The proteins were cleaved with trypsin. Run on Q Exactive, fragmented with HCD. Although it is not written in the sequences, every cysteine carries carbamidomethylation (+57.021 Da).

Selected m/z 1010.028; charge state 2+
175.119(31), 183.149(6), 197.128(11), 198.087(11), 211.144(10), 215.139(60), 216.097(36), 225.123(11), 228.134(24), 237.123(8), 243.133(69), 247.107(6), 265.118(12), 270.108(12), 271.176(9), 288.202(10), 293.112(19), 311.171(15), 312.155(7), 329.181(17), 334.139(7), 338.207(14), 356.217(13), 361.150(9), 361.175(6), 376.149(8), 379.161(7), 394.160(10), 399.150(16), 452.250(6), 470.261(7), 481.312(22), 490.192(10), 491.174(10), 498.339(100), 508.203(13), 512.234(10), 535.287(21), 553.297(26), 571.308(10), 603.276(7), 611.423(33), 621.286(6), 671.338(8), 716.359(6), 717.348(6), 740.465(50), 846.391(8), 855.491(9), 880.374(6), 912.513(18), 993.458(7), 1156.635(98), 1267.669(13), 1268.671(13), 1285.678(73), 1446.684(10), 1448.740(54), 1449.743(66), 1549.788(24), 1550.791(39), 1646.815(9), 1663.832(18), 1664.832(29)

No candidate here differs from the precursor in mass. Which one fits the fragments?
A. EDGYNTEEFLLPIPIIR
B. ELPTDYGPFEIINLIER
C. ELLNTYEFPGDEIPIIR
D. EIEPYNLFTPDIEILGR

Answer: C

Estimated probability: 0.99
Fragment matches: y(1) = 175.119, y(2) = 288.202, y(4) = 498.339, y(5) = 611.423, y(6) = 740.465, y(7) = 855.491, y(8) = 912.513, y(10) = 1156.635, y(11) = 1285.678, y(12) = 1448.740, y(13) = 1549.788, y(14) = 1663.832, b(2) = 243.133, b(3) = 356.217, b(4) = 470.261, b(5) = 571.308, y(2)-NH3 = 271.176, y(4)-NH3 = 481.312, y(11)-H2O = 1267.669, y(14)-NH3 = 1646.815, b(2)-H2O = 225.123, b(3)-H2O = 338.207, b(4)-H2O = 452.250, b(5)-H2O = 553.297, b(6)-H2O = 716.359, b(6)-NH3 = 717.348, b(7)-NH3 = 846.391, b(8)-NH3 = 993.458, a(2) = 215.139, int(IP-CO) = 183.149, int(NT-H2O) = 198.087, int(IP) = 211.144, int(NT) = 216.097, int(LN) = 228.134, int(TY-CO) = 237.123, int(TY-H2O) = 247.107, int(TY) = 265.118, int(PGD) = 270.108, int(YE) = 293.112, int(LNT-H2O) = 311.171, int(LNT) = 329.181, int(NTY-H2O) = 361.150, int(TYE-H2O) = 376.149, int(NTY) = 379.161, int(TYE) = 394.160, int(PGDE) = 399.150, int(NTYE) = 508.203, int(PGDEI) = 512.234, y(11)-H2O 13C = 1268.671, y(12) 13C = 1449.743, y(13) 13C = 1550.791, y(14) 13C = 1664.832